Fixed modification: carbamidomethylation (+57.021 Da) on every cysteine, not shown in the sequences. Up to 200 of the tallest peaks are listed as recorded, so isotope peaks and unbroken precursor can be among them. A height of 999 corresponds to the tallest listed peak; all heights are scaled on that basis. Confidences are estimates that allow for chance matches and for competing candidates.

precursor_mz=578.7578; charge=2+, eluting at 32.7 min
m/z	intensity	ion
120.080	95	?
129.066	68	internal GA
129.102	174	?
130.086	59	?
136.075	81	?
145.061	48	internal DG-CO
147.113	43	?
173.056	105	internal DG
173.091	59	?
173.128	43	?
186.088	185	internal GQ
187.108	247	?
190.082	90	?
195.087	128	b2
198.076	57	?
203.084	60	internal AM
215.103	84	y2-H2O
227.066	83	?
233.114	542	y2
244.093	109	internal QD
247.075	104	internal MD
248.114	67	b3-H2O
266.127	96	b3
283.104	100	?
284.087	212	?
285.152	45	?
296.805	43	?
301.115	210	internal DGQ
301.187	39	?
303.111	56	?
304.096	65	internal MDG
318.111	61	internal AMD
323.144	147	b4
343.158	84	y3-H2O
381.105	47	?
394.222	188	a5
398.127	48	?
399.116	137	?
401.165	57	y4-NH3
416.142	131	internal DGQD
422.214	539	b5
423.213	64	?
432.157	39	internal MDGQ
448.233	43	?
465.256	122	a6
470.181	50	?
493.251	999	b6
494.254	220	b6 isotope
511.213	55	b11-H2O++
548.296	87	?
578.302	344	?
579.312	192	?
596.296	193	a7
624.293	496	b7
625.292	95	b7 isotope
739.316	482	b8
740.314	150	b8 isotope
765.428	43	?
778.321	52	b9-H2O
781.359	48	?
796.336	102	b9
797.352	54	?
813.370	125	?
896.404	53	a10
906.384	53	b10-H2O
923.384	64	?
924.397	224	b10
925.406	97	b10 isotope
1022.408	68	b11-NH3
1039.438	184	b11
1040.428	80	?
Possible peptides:
  HGAGVAMDGQDV (confidence 0.99)
Modifications: none
Elemental formula: C46H73N15O18S
Theoretical neutral mass: 1155.4979 Da
Precursor mass error: +2.7 ppm
Explained intensity: 70%
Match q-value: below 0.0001
From protein: von Willebrand factor (VWF, P04275)
Residues: 460-471
Species: Homo sapiens
Observed mass: 1155.501 Da
Peptide ends: one end was not made by the enzyme

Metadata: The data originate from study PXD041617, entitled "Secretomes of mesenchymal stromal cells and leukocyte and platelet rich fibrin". The sample derives from Homo sapiens. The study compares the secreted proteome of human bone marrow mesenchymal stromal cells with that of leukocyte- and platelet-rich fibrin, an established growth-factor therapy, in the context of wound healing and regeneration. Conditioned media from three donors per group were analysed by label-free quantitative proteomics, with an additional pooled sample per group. Sample details: material: L-PRF conditioned medium; extract: conditioned medium, 3 kDa ultrafiltration. Enzyme used for proteolysis: trypsin. Note that the data were acquired on LTQ Orbitrap Elite with HCD fragmentation.